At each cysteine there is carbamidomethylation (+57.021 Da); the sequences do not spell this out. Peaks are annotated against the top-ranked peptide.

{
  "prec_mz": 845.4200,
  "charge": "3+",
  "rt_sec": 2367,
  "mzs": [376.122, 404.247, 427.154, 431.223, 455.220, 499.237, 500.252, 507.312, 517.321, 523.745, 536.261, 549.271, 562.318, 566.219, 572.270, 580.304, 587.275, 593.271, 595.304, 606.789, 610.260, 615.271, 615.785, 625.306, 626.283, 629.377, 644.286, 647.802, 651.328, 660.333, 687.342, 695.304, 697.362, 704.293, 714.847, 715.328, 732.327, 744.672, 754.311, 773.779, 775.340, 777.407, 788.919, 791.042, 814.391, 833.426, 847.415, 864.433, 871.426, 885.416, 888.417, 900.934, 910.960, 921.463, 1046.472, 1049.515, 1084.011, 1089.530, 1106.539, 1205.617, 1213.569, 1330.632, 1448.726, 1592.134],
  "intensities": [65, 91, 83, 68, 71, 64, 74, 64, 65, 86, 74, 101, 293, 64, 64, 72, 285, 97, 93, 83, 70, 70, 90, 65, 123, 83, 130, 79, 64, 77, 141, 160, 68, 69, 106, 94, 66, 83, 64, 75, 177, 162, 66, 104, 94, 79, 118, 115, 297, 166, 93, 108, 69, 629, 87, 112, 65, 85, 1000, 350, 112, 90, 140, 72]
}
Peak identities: y4 = 404.247, y6 +GT = 562.318, y8 +SQ = 777.407, y9 +S = 864.433, y10 +G = 921.463, y11 +Q = 1049.515, y12 +G = 1106.539, y13 +V = 1205.617, y16 +GSV = 1448.726, b6 = 500.252, b7 +S = 587.275, b8 +Q = 715.328, b10 +GV = 871.426, y9-NH3 = 847.415, y12-NH3 = 1089.530, y15-H2O^2+ = 687.342
Best hit: GQGSGISQGVSQGSVVGQGSSQGTSIGK, 90%
Modified residues: none
Formula: C101H172N34O42
Monoisotopic mass: 2533.2368 Da
Error: +0.5 ppm
Explained intensity: 49%
Protein: Fibroin heavy chain-like isoform X1 (LOC113111428, A0A6P6QF09)
Location: 1511-1538
Residues whose order the peaks leave open: G1-I6, G9-V10, S11-Q12, G13-V15, S21-Q22, G23-T24, S25-K28

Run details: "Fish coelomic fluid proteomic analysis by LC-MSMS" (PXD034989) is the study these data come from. The digestion used trypsin. The mass spectrometer was timsTOF Pro.